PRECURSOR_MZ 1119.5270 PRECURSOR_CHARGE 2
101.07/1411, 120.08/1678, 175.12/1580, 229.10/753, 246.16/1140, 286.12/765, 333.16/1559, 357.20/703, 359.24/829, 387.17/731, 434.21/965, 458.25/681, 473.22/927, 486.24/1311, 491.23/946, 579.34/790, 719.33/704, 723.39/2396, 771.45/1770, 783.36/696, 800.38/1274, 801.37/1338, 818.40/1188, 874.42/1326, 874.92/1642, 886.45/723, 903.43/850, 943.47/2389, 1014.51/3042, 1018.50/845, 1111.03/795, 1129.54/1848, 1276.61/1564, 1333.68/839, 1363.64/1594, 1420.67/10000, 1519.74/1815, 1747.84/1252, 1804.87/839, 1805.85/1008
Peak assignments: imm(Q) (101.07); imm(F) (120.08); y1 (175.12); internal PM (229.10); y2 (246.16); internal GPM (286.12); b3 (333.16); y3 (359.24); b4 (434.21); b5-H2O (473.22); b5 (491.23); y5 (579.34); b7 (719.33); y7 (723.39); b8-H2O (800.38); b8-NH3 (801.37); b8 (818.40); y17++ (874.42); y17++ isotope (874.92); y8 (886.45); y9 (943.47); y10 (1014.51); y11 (1129.54); y12 (1276.61); y13 (1363.64); y14 (1420.67); y15 (1519.74); y17 (1747.84)
Sequence: FGQTGPMVGSFDAGYGSGYLAR, 90%
PTMs: none
Molecular formula: C100H144N26O31S
Calculated monoisotopic mass: 2237.0212 Da
Error: +8.2 ppm
Observed mass: 2237.039 Da

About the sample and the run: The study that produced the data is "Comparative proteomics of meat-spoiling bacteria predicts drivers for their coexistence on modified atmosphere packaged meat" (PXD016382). Conditions of this sample: material: bacterial cells; medium: meat simulation medium; time: exponential growth phase. Digestion: trypsin. The instrument in this experiment was Q Exactive HF-X; ions were fragmented by HCD.